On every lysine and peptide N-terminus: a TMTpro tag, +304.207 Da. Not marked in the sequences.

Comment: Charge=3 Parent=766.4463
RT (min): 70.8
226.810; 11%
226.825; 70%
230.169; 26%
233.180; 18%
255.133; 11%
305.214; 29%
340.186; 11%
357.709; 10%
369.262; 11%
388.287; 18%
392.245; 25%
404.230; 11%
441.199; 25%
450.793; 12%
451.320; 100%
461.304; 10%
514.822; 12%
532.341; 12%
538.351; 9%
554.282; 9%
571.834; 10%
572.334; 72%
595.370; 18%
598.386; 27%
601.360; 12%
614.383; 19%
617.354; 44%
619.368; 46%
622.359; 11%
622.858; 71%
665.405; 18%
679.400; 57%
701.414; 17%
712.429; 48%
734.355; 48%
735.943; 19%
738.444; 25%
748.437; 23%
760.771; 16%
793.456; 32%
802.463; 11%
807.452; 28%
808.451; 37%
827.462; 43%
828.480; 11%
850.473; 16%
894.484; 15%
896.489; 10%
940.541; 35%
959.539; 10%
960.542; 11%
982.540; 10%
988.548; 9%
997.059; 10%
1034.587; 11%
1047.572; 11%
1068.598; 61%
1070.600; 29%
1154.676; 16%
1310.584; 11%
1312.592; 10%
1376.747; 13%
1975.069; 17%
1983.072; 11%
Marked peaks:
y1 +K	451.320
y2 +F	598.386
y3 +N	712.429
y4 +D	827.462
y5 +I	940.541
y7 +TI	1154.676
b1++ +K	369.262
b2++ +Y	450.793
b3++ +Q	514.822
b4++ +D	572.334
b5++ +T	622.858
b6++ +I	679.400
b7++ +I	735.943
b8++ +D	793.456
b9++ +N	850.473
prec-NH3+++	760.771
tag ion	305.214
Candidate: KYQDTIIDNFK [0.99]
Modified residues: only the fixed ones
Molecular formula: C87[13C]21H172N18[15N]6O29
Calculated monoisotopic mass: 2296.3249 Da
Precursor error: -3.4 ppm
Intensity explained: 41%
Bond coverage: 10 of 10
Protein match: Type I restriction enzyme endonuclease subunit (hsdR, Q6MH63)
Protein positions: 657-667
Species: Bdellovibrio bacteriovorus
Order not shown by the fragments: none

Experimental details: The material is from Bdellovibrio bacteriovorus HD100. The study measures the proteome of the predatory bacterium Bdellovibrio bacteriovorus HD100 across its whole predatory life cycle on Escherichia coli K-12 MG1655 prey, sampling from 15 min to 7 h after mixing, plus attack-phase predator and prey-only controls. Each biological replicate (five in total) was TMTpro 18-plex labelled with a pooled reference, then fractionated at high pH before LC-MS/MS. Recorded for this sample: strain: HD100 and K-12 MG1655; material: cell pellet; genotype: wild type; medium: Ca/HEPES buffer. The digesting enzyme was trypsin. Analysis was carried out on Orbitrap Fusion Lumos.